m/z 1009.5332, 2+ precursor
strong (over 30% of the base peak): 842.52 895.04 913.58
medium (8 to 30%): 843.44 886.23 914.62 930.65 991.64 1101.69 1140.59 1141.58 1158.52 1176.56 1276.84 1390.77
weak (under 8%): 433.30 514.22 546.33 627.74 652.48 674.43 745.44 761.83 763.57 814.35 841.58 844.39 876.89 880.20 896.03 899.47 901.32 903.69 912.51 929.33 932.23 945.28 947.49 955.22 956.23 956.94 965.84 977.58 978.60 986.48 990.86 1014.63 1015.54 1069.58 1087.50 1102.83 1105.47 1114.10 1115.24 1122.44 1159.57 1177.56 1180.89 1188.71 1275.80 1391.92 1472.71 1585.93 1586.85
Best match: SAAPSTLDSSSTAPAQLGK(+229.16)
Reliability: 0.99
Modifications: a TMT 6/10/11-plex tag on K19 | Molecular formula: C82[13C]4H145N22[15N]O32 | Theoretical neutral mass: 2017.0531 Da | Share of listed intensity explained: 68% | Bonds covered: 13 of 18 | Protein match: Signal recognition particle receptor subunit beta (SRPRB, Q9Y5M8) | Location: 209-227 | Taxon: Homo sapiens | Precursor neutral mass: 2017.052 Da
Assignments: 433.30 y2 | 546.33 y3 | 674.43 y4 | 745.44 y5 | 842.52 y6 | 843.44 y6 13C | 886.23 y16-H2O++ | 895.04 y16++ | 899.47 b10-H2O | 913.58 y7 | 914.62 y7 13C | 930.65 y17++ | 986.48 b11-H2O | 1014.63 y8 | 1087.50 b12-H2O | 1101.69 y9 | 1102.83 y9 13C | 1105.47 b12 | 1158.52 b13-H2O | 1159.57 b13-H2O 13C | 1176.56 b13 | 1177.56 b13 13C | 1188.71 y10 | 1275.80 y11 | 1390.77 y12 | 1391.92 y12 13C | 1472.71 b16 | 1585.93 b17

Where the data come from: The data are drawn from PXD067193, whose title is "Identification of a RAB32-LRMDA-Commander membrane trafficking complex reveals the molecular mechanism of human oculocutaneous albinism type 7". Organism of origin: Homo sapiens. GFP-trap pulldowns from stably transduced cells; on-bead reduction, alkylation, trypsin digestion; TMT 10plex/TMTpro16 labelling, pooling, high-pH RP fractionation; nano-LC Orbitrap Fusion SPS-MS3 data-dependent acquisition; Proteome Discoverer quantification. Experimental condition: material: GFP-trap pulldown from cultured cells; treatment: GFP-trap pull-down; method: TMT 10plex, high-pH fractionated, SPS-MS3, Proteome Discoverer result file. Digestion: trypsin. Fragmentation type: CID. Expect fragment mass errors of up to 0.5 m/z.